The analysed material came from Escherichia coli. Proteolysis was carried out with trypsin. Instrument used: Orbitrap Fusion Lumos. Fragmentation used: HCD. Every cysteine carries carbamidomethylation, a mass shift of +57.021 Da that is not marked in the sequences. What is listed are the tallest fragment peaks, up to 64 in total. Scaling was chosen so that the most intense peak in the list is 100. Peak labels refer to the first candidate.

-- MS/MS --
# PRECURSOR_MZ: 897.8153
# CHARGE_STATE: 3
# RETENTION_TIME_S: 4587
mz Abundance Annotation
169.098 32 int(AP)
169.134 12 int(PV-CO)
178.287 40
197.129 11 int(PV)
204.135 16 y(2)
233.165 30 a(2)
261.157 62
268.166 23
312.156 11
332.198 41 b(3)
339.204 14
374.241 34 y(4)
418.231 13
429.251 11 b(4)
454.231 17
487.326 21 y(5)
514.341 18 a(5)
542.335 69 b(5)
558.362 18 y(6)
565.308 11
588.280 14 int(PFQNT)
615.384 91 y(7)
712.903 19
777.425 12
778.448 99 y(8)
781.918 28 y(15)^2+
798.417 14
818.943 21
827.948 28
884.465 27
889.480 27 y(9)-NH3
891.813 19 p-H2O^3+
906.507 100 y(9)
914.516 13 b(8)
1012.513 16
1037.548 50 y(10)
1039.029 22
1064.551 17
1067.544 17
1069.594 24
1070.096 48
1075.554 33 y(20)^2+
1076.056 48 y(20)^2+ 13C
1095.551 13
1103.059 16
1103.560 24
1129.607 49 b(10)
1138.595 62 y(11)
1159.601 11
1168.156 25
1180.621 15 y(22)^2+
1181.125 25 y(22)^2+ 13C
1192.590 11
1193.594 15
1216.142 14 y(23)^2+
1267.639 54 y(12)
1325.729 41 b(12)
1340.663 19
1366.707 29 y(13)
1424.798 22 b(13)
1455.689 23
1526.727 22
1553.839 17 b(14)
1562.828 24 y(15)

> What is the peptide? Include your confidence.
FIAPLPFQNTPVVETMQYGALLGGK
ID confidence: high

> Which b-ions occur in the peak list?
b3, b4, b5, b8, b10, b12, b13 and b14.

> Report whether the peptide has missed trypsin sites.
No site was missed.

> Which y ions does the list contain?
y2, y4, y5, y6, y7, y8, y9, y10, y11, y12, y13, y15, y20, y22 and y23.

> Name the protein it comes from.
Farnesyl diphosphate synthase (ispA, P22939), residues 21 to 45.